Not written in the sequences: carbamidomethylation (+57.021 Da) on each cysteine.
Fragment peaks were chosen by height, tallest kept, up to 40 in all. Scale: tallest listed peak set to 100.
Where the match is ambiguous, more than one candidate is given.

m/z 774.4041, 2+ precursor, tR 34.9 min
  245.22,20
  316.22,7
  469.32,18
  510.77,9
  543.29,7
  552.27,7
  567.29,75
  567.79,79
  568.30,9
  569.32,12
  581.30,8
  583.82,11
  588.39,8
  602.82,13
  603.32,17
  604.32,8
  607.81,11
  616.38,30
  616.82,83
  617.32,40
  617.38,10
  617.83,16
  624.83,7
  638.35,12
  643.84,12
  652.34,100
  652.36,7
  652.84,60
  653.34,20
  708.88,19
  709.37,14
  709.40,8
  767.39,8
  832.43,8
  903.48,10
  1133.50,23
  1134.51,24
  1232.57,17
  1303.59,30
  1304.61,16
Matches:
1) AGRIAFTDADDVAIL [0.99]
Mods: none
Backbone bonds with an ion: 8 of 14
Precursor neutral mass: 1546.794 Da
Peak identities: y2 +IL (245.22), y3 +A (316.22), b5 (469.32), b6 +F (616.38), b8 +TD (832.43), b9 +A (903.48), b11 +DD (1133.50), b11(2+) (567.29), b12 +V (1232.57), b12(2+) (616.82), b13 +A (1303.59), b13(2+) (652.34), b14(2+) +I (708.88), a6 (588.39), b13+i (1304.61)

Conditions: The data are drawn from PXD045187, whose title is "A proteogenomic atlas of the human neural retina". Organism of origin: Homo sapiens. Sample conditions: material: neural retina; clinical group: healthy (no visual impairment). The peptides come from proteins digested with chymotrypsin. Instrument of acquisition: timsTOF Pro 2. MS2 resolution: low (0.5 m/z tolerance).